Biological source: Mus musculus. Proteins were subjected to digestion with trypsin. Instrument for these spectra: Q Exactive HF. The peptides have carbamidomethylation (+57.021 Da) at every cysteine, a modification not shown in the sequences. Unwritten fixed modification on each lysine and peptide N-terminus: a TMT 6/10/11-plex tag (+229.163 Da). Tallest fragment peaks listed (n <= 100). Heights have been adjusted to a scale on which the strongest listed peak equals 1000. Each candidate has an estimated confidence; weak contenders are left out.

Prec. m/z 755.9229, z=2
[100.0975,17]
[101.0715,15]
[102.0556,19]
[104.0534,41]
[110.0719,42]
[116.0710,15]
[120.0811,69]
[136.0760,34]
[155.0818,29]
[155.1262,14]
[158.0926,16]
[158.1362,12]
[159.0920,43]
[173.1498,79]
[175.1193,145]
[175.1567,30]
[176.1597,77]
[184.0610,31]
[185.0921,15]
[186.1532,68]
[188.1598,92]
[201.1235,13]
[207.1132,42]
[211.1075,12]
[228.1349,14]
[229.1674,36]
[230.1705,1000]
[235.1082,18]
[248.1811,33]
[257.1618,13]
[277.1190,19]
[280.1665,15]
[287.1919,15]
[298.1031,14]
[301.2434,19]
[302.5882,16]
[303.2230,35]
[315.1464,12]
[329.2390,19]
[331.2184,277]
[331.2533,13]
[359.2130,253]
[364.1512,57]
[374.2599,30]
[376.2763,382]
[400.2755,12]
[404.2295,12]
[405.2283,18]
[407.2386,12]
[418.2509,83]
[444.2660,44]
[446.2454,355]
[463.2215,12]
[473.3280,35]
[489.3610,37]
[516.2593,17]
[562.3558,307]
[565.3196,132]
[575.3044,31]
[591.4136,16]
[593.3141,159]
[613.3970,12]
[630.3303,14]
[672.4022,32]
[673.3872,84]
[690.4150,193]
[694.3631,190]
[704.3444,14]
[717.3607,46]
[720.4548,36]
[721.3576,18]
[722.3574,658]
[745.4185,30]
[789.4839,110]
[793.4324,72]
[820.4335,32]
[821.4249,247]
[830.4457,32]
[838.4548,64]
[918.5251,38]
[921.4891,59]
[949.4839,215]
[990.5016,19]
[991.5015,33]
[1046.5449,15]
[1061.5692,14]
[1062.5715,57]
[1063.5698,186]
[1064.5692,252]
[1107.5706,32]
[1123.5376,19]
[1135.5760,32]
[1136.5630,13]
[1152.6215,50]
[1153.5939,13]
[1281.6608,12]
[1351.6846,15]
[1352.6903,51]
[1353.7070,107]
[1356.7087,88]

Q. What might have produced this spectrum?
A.
1. ESFEVQWK (prob. 99%)

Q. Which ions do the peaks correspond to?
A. 101.0715 is Q immonium, 102.0556 is E immonium, 120.0811 is F immonium, 159.0920 is W immonium, 207.1132 is internal SF-CO, 228.1349 is internal VQ, 230.1705 is intact tag, 235.1082 is internal SF, 277.1190 is internal FE, 315.1464 is internal QW, 331.2184 is a1, 359.2130 is b1, 364.1512 is internal SFE, 376.2763 is y1, 418.2509 is a2, 446.2454 is b2, 463.2215 is internal SFEV, 562.3558 is y2, 565.3196 is a3, 575.3044 is b3-H2O, 593.3141 is b3, 672.4022 is y3-H2O, 673.3872 is y3-NH3, 690.4150 is y3, 694.3631 is a4, 704.3444 is b4-H2O, 722.3574 is b4, 789.4839 is y4, 793.4324 is a5, 821.4249 is b5, 918.5251 is y5, 921.4891 is a6, 949.4839 is b6, 1152.6215 is y7

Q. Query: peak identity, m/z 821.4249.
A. What appears at m/z 821.4249 is b5, namely the first 5 residues (ESFEV), charge 1+.

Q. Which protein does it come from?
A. Titin (Ttn, A2ASS6), residues 14367 to 14374.

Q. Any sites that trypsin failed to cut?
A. Missed sites: 0.